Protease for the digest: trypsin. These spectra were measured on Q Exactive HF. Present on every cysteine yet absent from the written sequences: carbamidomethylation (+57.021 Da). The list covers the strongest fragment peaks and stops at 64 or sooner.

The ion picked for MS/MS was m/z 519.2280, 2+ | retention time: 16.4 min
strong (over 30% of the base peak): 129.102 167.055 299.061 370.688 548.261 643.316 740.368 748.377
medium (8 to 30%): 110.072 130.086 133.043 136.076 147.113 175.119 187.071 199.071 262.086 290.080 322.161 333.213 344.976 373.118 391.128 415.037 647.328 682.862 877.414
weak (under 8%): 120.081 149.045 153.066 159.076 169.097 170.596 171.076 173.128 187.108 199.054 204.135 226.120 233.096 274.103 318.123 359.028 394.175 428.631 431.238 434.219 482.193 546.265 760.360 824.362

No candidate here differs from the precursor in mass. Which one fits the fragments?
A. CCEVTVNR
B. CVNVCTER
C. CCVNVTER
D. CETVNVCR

CETVNVCR, candidate D. Ion matches (b and y): 2 for A, 2 for B, 2 for C and 8 for D.

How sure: 0.99
Ions assigned: 175.119: y1, 434.219: y3, 548.261: y4, 647.328: y5, 748.377: y6, 877.414: y7, 290.080: b2, 391.128: b3, 318.123: y2-NH3, 373.118: b3-H2O, 133.043: a1, 262.086: a2